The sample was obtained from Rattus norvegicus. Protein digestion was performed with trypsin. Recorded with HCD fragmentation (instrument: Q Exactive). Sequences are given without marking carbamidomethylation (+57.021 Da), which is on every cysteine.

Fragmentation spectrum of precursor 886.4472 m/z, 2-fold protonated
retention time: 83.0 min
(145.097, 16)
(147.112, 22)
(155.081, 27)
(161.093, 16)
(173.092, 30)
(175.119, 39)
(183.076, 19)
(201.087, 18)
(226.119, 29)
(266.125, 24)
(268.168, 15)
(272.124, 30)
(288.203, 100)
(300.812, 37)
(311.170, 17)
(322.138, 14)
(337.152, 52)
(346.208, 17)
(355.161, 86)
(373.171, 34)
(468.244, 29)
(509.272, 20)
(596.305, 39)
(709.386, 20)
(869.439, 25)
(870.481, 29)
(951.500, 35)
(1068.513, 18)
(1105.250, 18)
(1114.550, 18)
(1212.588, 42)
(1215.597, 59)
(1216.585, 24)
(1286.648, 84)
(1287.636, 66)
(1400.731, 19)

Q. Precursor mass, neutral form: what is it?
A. 1770.880 Da. Working: subtract the proton mass 1.00728 from the m/z, then multiply by 2.

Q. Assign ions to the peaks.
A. b_4-18 at 355.161, y_10 at 1215.597, y_5 at 596.305, b_4 at 373.171, a_2 at 173.092, b_3 at 272.124, b_5-18 at 468.244, y_1 at 147.112, y_4 at 509.272, y_6 at 709.386, b_2-18 at 183.076, y_9 at 1114.550, b_2 at 201.087, y_3 at 346.208, int(SYA) at 322.138

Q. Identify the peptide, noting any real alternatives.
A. EAATIATYNQLSYAQK
Reliability: confident, 99%

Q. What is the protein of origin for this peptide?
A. Stabilin-2 (Stab2, Q8CFM6), residues 1088 to 1103; the same sequence is also encoded elsewhere (other genes: 1).

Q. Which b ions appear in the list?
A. b2, b3 and b4.